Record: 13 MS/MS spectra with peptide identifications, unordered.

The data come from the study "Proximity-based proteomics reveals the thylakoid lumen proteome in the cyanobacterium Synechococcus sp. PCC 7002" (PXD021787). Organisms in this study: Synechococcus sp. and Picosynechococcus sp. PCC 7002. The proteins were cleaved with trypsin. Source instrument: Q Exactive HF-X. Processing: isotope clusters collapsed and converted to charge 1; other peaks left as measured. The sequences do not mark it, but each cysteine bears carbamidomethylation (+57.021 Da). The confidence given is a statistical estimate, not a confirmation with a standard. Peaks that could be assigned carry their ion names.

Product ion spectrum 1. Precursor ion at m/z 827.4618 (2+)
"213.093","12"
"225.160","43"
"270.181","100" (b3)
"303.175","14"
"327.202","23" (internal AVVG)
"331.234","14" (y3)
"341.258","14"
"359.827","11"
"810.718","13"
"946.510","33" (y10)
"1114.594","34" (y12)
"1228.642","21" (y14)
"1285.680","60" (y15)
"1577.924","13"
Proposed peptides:
1) VAVVGGGPAGSSAAEILAK (prob. 0.90)
Elemental formula: C72H124N20O24; Matched intensity: 70%; Source protein: Geranylgeranyl reductase (chlP, A0ABT6EWQ9)

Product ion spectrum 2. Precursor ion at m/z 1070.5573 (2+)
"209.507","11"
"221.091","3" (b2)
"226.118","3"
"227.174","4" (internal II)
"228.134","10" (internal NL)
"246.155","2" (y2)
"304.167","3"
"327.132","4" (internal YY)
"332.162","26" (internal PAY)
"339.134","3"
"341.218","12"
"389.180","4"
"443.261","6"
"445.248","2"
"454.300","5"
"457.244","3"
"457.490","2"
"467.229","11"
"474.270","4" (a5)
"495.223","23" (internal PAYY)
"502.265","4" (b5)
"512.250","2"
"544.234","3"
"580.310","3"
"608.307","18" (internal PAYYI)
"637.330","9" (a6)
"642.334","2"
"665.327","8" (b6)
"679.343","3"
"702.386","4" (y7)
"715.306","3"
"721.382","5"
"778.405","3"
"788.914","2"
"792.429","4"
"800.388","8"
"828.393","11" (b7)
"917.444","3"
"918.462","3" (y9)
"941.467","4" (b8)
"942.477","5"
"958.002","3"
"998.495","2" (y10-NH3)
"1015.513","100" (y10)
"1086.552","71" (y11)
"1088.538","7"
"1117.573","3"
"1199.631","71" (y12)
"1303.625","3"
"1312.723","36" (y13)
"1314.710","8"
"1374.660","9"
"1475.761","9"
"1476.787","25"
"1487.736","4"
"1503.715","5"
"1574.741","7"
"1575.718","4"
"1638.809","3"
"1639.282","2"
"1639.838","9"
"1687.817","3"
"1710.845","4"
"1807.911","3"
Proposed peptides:
1) YGLPAYYIIAPSEASANLAR (prob. 0.99)
Elemental formula: C99H150N24O29; Matched intensity: 65%; Source protein: Glutamyl-tRNA(Gln) amidotransferase subunit A (gatA, B1XJG8)

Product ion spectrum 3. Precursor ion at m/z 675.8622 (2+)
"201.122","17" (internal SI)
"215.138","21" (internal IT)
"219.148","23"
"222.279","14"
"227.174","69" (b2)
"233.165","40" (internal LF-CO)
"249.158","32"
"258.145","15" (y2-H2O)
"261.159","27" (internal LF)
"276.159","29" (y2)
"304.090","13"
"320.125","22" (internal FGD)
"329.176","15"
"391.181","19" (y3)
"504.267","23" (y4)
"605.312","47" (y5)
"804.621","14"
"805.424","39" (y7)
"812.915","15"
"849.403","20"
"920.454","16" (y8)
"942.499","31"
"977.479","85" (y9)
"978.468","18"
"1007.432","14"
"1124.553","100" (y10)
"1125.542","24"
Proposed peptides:
1) LLFGDSITLDEK (prob. 0.99)
Elemental formula: C61H99N13O21; Matched intensity: 71%; Source protein: Glutamate--tRNA ligase (gltX, P31970)

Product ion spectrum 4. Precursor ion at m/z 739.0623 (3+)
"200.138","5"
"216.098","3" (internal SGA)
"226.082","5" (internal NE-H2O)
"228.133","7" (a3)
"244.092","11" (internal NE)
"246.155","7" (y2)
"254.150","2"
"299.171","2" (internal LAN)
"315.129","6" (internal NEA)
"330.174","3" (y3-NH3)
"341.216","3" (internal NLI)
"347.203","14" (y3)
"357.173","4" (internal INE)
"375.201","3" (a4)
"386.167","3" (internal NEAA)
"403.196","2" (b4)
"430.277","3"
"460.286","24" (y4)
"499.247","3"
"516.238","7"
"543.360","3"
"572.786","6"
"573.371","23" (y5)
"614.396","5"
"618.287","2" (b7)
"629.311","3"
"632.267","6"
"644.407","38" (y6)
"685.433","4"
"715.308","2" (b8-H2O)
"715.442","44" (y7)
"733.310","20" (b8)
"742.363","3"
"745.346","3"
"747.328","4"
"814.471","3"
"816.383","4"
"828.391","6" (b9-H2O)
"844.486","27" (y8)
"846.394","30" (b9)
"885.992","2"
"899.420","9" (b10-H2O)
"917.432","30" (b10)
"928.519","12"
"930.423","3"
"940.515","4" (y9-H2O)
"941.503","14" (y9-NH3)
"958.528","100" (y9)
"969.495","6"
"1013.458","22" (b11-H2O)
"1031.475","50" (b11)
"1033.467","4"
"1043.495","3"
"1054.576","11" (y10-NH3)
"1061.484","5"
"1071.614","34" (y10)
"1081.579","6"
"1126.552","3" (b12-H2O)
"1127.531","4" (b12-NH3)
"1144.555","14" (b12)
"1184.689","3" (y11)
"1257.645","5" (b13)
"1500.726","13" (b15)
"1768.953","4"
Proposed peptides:
1) TPGFSGADLANLINEAAILTAR (prob. 0.99)
Elemental formula: C97H159N27O32; Matched intensity: 85%; Source protein: ATP-dependent zinc metalloprotease FtsH (ftsH, A0A2P7EDM7)

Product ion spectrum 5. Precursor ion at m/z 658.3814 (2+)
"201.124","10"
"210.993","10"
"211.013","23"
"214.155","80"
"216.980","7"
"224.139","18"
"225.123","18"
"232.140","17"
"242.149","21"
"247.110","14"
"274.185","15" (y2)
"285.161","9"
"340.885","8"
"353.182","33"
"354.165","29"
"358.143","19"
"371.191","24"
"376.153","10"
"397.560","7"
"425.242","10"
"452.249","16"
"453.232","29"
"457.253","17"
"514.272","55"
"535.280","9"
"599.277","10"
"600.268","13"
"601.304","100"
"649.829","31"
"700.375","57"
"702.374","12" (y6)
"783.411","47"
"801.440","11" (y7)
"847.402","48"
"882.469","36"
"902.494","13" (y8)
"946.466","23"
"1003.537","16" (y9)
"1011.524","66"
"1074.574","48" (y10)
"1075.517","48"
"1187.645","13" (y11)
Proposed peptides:
1) KIATTVAEVEVR (prob. 0.90)
Elemental formula: C57H102N16O19; Matched intensity: 12%; Source protein: DNA-directed RNA polymerase subunit beta' (rpoC2, B1XHW1)

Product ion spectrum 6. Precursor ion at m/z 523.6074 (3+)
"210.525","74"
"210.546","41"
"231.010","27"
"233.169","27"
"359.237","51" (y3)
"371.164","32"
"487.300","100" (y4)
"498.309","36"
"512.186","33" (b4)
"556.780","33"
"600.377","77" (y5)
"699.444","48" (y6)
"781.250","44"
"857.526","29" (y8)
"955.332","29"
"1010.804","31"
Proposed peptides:
1) SM[+15.9949]YNVTSAVIQALR (prob. 0.90)
Elemental formula: C67H113N19O22S; Matched intensity: 48%; Source protein: CO2 hydration protein (L3556_11740, A0ABT6F194)

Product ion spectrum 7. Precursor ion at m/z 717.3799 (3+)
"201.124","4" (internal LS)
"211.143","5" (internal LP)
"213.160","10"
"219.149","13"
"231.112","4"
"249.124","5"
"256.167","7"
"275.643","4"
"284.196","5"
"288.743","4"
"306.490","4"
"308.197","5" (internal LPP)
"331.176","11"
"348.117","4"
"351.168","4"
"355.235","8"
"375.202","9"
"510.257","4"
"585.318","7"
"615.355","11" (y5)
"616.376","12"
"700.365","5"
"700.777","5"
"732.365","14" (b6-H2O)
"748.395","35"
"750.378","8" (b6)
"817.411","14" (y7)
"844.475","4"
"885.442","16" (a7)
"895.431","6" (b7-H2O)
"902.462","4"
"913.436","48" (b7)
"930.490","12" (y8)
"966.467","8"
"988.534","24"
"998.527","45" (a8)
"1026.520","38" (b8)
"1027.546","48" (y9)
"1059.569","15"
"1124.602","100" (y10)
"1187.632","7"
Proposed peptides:
1) RYETLSYLPPLSDQQIAR (prob. 0.90)
Elemental formula: C96H152N26O30; Matched intensity: 63%; Source protein: Ribulose bisphosphate carboxylase small subunit (cbbS, Q44178)

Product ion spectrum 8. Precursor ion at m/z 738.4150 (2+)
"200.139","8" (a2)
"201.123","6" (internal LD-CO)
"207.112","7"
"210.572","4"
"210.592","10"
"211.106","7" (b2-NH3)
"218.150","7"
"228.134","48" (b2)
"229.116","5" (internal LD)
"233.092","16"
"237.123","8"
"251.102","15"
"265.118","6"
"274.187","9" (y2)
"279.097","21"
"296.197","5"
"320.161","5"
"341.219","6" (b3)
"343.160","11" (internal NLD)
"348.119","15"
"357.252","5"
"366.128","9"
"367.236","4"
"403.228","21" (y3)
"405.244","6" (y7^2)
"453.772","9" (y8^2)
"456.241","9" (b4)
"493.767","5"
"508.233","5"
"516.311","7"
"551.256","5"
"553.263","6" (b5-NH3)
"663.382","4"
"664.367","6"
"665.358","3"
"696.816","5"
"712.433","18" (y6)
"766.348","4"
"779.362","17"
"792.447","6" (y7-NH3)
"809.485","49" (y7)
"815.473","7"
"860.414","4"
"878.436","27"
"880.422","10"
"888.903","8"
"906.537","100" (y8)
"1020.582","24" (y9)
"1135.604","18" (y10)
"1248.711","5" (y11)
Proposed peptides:
1) LNLDNPPPLVEVR (prob. 0.99)
Elemental formula: C66H110N18O20; Matched intensity: 59%; Source protein: DNA ligase (ligA, B1XLV0)

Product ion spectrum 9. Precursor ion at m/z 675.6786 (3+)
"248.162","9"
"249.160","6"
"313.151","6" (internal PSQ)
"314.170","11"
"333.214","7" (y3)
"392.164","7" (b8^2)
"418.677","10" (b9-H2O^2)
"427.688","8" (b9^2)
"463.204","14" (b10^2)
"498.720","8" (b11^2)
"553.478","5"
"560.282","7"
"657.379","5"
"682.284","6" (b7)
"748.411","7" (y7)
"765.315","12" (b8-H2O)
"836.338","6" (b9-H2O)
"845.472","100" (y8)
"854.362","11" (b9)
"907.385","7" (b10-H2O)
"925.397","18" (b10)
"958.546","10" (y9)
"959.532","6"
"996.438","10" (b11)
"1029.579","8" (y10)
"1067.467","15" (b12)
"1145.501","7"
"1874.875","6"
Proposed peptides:
1) AHDSEAATAAAAIPSQSLSVK (prob. 0.90)
Elemental formula: C85H141N25O32; Matched intensity: 82%; Source protein: Polyketide synthase (SYNPCC7002_A1173, A0ACD6B8F3)

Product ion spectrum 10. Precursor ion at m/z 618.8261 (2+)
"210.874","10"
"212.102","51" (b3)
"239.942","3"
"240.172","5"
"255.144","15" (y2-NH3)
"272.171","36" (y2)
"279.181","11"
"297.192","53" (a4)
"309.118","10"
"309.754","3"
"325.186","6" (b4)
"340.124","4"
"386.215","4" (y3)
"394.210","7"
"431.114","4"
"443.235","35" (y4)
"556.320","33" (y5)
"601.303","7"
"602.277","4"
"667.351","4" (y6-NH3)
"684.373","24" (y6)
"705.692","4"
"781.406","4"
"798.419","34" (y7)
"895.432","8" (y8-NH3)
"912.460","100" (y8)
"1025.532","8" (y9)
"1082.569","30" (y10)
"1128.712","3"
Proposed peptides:
1) GPGINNQLGNPR (prob. 0.99)
Elemental formula: C51H85N19O17; Matched intensity: 85%; Source protein: Phycobiliprotein ApcE (apcE, O68973)

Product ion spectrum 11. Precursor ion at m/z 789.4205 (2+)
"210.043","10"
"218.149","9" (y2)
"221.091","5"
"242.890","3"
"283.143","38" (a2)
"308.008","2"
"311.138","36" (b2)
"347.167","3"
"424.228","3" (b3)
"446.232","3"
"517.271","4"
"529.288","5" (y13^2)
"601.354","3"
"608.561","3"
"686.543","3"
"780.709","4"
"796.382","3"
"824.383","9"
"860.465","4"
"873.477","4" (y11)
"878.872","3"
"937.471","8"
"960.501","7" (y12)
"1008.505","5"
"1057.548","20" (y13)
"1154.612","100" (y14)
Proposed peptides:
1) YFIPPSSGGAGGGVIAK (prob. 0.90)
Elemental formula: C73H112N18O21; Matched intensity: 75%; Source protein: Cytochrome b6-f complex iron-sulfur subunit (petC, P26292)

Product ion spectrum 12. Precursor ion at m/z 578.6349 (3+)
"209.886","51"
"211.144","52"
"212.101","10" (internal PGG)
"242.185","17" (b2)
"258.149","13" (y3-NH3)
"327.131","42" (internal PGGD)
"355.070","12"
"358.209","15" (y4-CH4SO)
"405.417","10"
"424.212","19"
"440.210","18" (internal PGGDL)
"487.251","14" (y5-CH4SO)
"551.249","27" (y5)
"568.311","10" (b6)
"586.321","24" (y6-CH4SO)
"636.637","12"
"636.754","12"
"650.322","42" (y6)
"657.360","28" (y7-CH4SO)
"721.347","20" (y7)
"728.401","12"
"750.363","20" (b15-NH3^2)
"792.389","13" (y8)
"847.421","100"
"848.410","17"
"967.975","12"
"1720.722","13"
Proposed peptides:
1) IKPGGDLFNAAVEM[+15.9949]GAK (prob. 0.90)
Elemental formula: C76H124N20O24S; Matched intensity: 49%; Source protein: Aspartate--tRNA(Asp/Asn) ligase (aspS, B1XNY9)

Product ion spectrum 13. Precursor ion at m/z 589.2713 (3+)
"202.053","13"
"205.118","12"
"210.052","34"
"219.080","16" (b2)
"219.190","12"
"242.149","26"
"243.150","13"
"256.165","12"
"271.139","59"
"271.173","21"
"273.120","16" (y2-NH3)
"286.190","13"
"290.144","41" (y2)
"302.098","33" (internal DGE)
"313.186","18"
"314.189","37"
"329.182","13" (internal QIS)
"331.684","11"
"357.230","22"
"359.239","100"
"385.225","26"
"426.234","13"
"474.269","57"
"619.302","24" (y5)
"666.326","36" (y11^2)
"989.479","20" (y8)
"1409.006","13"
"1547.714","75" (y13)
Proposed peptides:
1) AM[+15.9949]TDGEREQISLEDR (prob. 0.90)
Elemental formula: C69H116N22O30S; Matched intensity: 35%; Source protein: DNA-directed RNA polymerase subunit beta' (rpoC2, B1XHW1)